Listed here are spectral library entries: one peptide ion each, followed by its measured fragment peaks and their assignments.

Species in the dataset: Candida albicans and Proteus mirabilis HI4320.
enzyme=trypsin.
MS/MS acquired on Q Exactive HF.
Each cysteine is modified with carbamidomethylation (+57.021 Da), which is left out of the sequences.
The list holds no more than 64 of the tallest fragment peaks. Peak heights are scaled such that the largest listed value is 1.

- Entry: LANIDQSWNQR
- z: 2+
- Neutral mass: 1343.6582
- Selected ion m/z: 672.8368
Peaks
120.081 <0.131>
129.102 <0.358>
130.086 <0.226>
136.076 <0.142>
147.113 <0.224>
155.118 <0.124>
157.109 <0.064> (y1-H2O)
157.133 <0.523> (a2)
158.092 <0.113> (y1-NH3)
159.092 <0.082> (Imm-W)
175.119 <0.495> (y1)
183.113 <0.192>
185.128 <0.662> (b2)
186.087 <0.202> (internal AN)
197.128 <0.115>
200.139 <0.611> (internal NI-CO)
201.123 <0.065>
215.139 <0.261>
226.063 <0.068>
226.155 <0.066>
228.134 <0.162> (internal NI)
240.133 <0.065>
243.133 <0.093>
244.093 <0.104> (internal DQ)
244.164 <0.158>
254.148 <0.152>
258.144 <0.169>
261.157 <0.069>
270.180 <0.067>
276.155 <0.069>
282.143 <0.069> (b3-NH3)
286.149 <0.111> (y2-NH3)
299.171 <0.636> (b3)
303.176 <0.125> (y2)
318.185 <0.204>
343.164 <0.086> (internal NID)
365.217 <0.092>
400.195 <0.173> (y3-NH3)
417.221 <0.225> (y3)
423.210 <0.078>
429.215 <0.119>
557.375 <0.114>
572.282 <0.074>
603.299 <0.237> (y4)
608.379 <0.206>
652.325 <0.068>
678.310 <0.088>
690.330 <0.526> (y5)
785.392 <0.197>
800.379 <0.102> (y6-H2O)
801.371 <0.251>
802.359 <0.082>
818.388 <0.697> (y6)
900.418 <0.087>
915.407 <0.070> (y7-H2O)
916.399 <0.143>
933.417 <1.000> (y7)
943.392 <0.067>
987.448 <0.073>
1046.500 <0.207> (y8)
1056.479 <0.078>
1102.484 <0.093>
1160.534 <0.170> (y9)
1231.568 <0.080>
Probability correct: 0.99

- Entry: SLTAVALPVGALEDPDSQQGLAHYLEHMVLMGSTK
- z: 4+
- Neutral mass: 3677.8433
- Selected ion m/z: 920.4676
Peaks
129.102 <0.112> (y1-H2O)
130.087 <0.090> (y1-NH3)
136.076 <0.138> (Imm-Y)
143.118 <0.117> (internal AV-CO)
157.134 <0.144>
169.134 <1.000> (internal PV-CO)
171.113 <0.185> (internal AV)
173.092 <0.230> (internal TA)
173.129 <0.656> (a2)
197.128 <0.542> (internal PV)
201.124 <0.375> (b2)
213.088 <0.110> (internal DP)
215.138 <0.121> (internal LT)
216.166 <0.150>
228.134 <0.128> (internal VGA)
242.150 <0.267> (internal AVA)
243.133 <0.131> (internal LE)
248.160 <0.129> (y2)
254.150 <0.638> (internal PVG)
266.152 <0.111>
268.166 <0.159>
272.160 <0.246> (internal TAV)
284.161 <0.710> (b3-H2O)
284.195 <0.090> (internal VAL)
297.193 <0.276>
299.171 <0.092> (internal QGL)
302.171 <0.206> (b3)
325.186 <0.769> (internal PVGA)
327.202 <0.093>
335.192 <0.137> (y3)
337.188 <0.117>
343.196 <0.209> (internal TAVA)
355.196 <0.722> (b4-H2O)
358.163 <0.094> (internal LED)
367.235 <0.099> (internal LPVG)
373.209 <0.199> (b4)
374.205 <0.092> (y4-H2O)
392.213 <0.439> (y4)
408.227 <0.156>
410.281 <0.265>
426.231 <0.161>
438.270 <0.240> (internal PVGAL)
454.267 <0.237> (b5-H2O)
472.276 <0.133> (b5)
498.293 <0.086>
507.291 <0.154>
523.251 <0.324> (y5)
525.304 <0.435> (b6-H2O)
543.316 <0.191> (b6)
567.315 <0.132> (internal PVGALE)
636.335 <0.312> (y6)
638.386 <0.135> (b7-H2O)
682.341 <0.329>
735.410 <0.172> (y7)
866.447 <0.110> (y8)
1003.508 <0.096> (y9)
1004.499 <0.121>
1074.587 <0.120>
1171.557 <0.143> (y21^2)
1172.093 <0.107>
1245.635 <0.121> (y11)
1409.696 <0.125>
1545.749 <0.115> (y13)
1616.797 <0.100> (y14)
Probability correct: 0.99